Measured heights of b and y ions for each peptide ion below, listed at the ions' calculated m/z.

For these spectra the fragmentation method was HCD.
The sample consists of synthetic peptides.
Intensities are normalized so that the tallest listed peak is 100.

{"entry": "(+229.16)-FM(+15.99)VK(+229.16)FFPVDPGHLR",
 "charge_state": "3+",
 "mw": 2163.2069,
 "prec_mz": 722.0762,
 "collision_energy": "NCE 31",
 "MZ": [175.12,377.24,490.80,564.34,579.34,637.87,735.93,793.45,890.48,1037.55],
 "y": [4,2,2,4,100,10,1,65,5,1],
 "label": ["y1","b1","b4(2+)","b5(2+)","y5","b6(2+)","b8(2+)","b9(2+)","y8","y9"]}

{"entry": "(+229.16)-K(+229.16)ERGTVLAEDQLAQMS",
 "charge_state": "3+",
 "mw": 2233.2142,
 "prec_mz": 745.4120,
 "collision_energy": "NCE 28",
 "MZ": [106.05,237.09,365.15,436.19,565.36,621.90,721.94,779.45,843.48,900.03,935.54,999.57],
 "y": [4,28,11,4,2,6,13,45,99,64,100,61],
 "label": ["y1","y2","y3","y4","b6(2+)","b7(2+)","b9(2+)","b10(2+)","b11(2+)","b12(2+)","b13(2+)","b14(2+)"]}

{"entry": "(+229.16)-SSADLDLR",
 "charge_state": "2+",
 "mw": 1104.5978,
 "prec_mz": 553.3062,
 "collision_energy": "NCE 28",
 "MZ": [175.12,288.20,317.20,475.27,516.31,590.30,703.38,818.41,931.49],
 "y": [5,100,2,1,9,15,2,54,2],
 "label": ["y1","y2","b1","b3","y4","b4","b5","b6","b7"]}

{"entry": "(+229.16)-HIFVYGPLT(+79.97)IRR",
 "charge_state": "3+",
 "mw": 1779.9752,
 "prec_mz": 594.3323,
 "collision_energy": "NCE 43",
 "MZ": [166.11,175.12,184.12,222.66,240.66,314.19,331.22,363.73,367.23,444.30,480.31,627.38,726.45,889.51,946.53],
 "y": [3,49,3,8,6,23,5,9,88,4,100,70,30,4,6],
 "label": ["y2(2+)","y1","b1(2+)","y3(2+)","b2(2+)","b3(2+)","y2","b4(2+)","b1","y3","b2","b3","b4","b5","b6"]}

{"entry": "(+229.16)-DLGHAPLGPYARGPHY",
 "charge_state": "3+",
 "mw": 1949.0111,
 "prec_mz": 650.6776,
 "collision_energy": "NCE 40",
 "MZ": [182.08,319.14,326.68,345.20,362.20,410.73,416.19,458.28,473.21,480.74,495.78,509.25,515.30,565.79,614.32,629.32,652.36,700.35,723.40,863.42,960.47,1017.49,1130.57,1227.63,1298.66],
 "y": [6,10,81,28,22,4,4,17,8,5,1,4,100,1,2,3,37,5,16,4,12,25,8,11,1],
 "label": ["y1","y2","b4(2+)","b1","b5(2+)","b6(2+)","y3","b2","y4","y8(2+)","b8(2+)","y9(2+)","b3","y10(2+)","y11(2+)","y5","b4","y6","b5","y7","y8","y9","y10","y11","y12"]}

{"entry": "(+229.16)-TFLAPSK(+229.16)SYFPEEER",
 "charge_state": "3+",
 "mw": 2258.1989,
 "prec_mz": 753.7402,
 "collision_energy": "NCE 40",
 "MZ": [175.12,304.16,331.22,433.20,478.29,562.25,591.37,602.38,645.89,659.30,662.41,707.36,727.43,750.88,759.46,799.41,800.96,806.37,834.93,846.49,891.47,914.01,965.00,969.43,978.53,1043.05,1056.46,1413.72,1500.75,1597.81,1668.84],
 "y": [95,86,62,32,87,3,100,13,29,50,82,5,37,3,3,56,29,22,25,6,11,9,15,19,7,6,32,3,6,24,8],
 "label": ["y1","y2","b1","y3","b2","y4","b3","b7(2+)","b8(2+)","y5","b4","y9(2+)","b9(2+)","y10(2+)","b5","y11(2+)","b10(2+)","y6","y12(2+)","b6","y13(2+)","b12(2+)","y14(2+)","y7","b13(2+)","b14(2+)","y8","y9","y10","y11","y12"]}

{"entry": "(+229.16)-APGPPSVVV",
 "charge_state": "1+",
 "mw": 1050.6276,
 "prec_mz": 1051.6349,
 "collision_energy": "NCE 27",
 "MZ": [301.21,398.26,455.28,552.33,597.36,654.38,736.42,751.43,835.49,934.56],
 "y": [14,2,7,3,23,2,4,100,17,17],
 "label": ["b1","b2","b3","b4","y6","y7","b6","y8","b7","b8"]}

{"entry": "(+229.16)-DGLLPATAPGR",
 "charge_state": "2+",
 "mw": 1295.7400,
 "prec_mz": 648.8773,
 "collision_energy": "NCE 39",
 "MZ": [175.12,232.14,329.19,335.19,345.20,400.23,402.22,501.28,515.30,572.32,628.39,669.37,725.44,782.45,796.48,895.54,897.52,952.56,968.56],
 "y": [26,2,28,1,33,13,31,6,87,4,100,60,4,13,12,4,11,37,6],
 "label": ["y1","y2","y3","y7(2+)","b1","y4","b2","y5","b3","y6","b4","y7","b5","y8","b6","y9","b7","y10","b8"]}

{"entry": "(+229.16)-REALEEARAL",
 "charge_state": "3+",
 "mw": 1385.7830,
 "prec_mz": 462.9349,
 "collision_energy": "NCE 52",
 "MZ": [132.10,193.64,203.14,258.16,293.68,350.22,359.24,386.27,414.74,430.28,479.26,514.78,515.31,559.32,586.35,688.36,699.44,828.48,872.48,957.52,1001.53],
 "y": [63,100,36,65,53,34,16,25,96,70,40,7,17,33,17,34,13,20,6,4,3],
 "label": ["y1","b1(2+)","y2","b2(2+)","b3(2+)","b4(2+)","y3","b1","b5(2+)","y4","b6(2+)","b7(2+)","b2","y5","b3","y6","b4","b5","y8","b6","y9"]}

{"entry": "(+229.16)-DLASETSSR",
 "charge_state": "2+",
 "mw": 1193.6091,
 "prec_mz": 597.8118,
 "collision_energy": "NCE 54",
 "MZ": [175.12,262.15,345.20,349.18,369.17,450.23,458.28,529.32,616.35,745.39,850.43],
 "y": [53,10,100,6,1,8,37,26,12,3,2],
 "label": ["y1","y2","b1","y3","y7(2+)","y4","b2","b3","b4","b5","y8"]}

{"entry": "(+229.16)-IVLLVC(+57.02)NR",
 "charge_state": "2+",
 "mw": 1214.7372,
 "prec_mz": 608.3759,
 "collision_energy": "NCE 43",
 "MZ": [175.12,289.16,343.25,442.32,449.19,548.26,555.41,661.35,668.49,767.56,774.43,873.50,927.59],
 "y": [75,22,99,81,15,15,100,16,63,15,20,35,1],
 "label": ["y1","y2","b1","b2","y3","y4","b3","y5","b4","b5","y6","y7","b6"]}

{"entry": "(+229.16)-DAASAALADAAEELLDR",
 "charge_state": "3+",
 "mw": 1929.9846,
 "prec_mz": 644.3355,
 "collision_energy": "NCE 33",
 "MZ": [175.12,290.15,403.23,487.27,516.31,574.30,645.34,716.38,774.40,829.46,845.44,900.50,916.47,1015.53,1031.50,1102.54,1215.62],
 "y": [20,8,11,3,10,5,53,100,25,11,26,3,20,3,35,18,3],
 "label": ["y1","y2","y3","b3","y4","b4","b5","b6","y6","b7","y7","b8","y8","b9","y9","y10","y11"]}